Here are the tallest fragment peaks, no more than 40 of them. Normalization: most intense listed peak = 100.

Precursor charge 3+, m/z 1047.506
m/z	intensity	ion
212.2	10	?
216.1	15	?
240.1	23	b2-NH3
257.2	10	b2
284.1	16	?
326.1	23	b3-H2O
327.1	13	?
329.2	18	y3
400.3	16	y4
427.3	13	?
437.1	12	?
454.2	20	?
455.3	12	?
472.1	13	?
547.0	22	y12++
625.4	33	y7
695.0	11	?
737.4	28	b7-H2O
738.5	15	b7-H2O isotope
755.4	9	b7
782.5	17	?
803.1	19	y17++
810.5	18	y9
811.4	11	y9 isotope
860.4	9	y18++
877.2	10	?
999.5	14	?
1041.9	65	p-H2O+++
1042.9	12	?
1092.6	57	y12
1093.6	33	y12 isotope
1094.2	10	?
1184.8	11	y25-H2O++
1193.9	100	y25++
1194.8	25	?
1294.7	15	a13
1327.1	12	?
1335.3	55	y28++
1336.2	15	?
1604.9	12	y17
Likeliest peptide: QQSQPADPGAVDKVDPNTAEPNAGQPGAAPGR (very likely)
Formula: C130H206N42O49
Monoisotopic mass: 3139.4919 Da
Share of listed intensity explained: 70%
Bonds covered: 10 of 31
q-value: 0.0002
Protein match: Endolytic murein transglycosylase (mltG, A0A1P8QKY2)

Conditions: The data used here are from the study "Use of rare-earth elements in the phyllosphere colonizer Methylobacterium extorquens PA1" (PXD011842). The sample comes from Methylorubrum extorquens PA1. The sample: strain: PA1; material: bacterial cells. Enzyme: trypsin. Spectra from Orbitrap Fusion, fragmentation method HCD. Fragment m/z values are accurate only to about 0.5.